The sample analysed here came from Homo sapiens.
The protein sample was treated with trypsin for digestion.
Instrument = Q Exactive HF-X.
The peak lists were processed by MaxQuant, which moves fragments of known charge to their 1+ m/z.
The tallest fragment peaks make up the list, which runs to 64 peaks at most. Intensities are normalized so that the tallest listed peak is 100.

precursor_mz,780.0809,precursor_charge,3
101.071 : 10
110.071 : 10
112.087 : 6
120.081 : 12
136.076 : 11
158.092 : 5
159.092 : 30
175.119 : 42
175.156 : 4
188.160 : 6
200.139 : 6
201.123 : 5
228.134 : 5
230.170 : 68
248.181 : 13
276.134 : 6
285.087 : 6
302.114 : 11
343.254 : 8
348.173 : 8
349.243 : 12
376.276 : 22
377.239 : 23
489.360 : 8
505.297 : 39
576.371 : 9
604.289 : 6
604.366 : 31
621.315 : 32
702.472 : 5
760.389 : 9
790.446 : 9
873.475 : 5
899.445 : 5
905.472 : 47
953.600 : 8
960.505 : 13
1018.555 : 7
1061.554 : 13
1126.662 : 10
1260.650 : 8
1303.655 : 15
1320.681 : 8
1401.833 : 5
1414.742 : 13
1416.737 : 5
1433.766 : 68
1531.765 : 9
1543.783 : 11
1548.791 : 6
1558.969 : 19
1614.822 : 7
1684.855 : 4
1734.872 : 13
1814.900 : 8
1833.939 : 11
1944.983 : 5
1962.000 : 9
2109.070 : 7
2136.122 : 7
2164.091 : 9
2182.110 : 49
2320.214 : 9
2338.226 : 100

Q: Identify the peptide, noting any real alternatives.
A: [TMT6plex]-FQVWDLGGQTSIRPYWR
Confidence: high, 99%

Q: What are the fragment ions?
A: immonium Q 101.071 | immonium R-NH3 112.087 | immonium F 120.081 | immonium Y 136.076 | y1-NH3 158.092 | immonium W 159.092 | y1 175.119 | int QV-CO 200.139 | int SI 201.123 | int QV 228.134 | tag ion 230.170 | int WD 302.114 | a1 349.243 | b1 377.239 | b2 505.297 | a3 576.371 | y4-NH3 604.289 | b3 604.366 | y4 621.315 | y5-NH3 760.389 | b4 790.446 | y6-NH3 873.475 | b5 905.472 | y7-NH3 960.505 | b6 1018.555 | y8-NH3 1061.554 | b9 1260.650 | y11-NH3 1303.655 | y11 1320.681 | y12-NH3 1416.737 | y12 1433.766 | y13-NH3 1531.765 | y13 1548.791 | y14 1734.872 | y15 1833.939 | y16-NH3 1944.983 | y16 1962.000 | precursor 2338.226

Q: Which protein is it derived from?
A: ADP-ribosylation factor-like protein 1 (ARL1, P40616), residues 63 to 79.

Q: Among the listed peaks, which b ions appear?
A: b1, b2, b3, b4, b5, b6 and b9.

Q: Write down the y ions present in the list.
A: y1, y4, y11, y12, y13, y14, y15 and y16.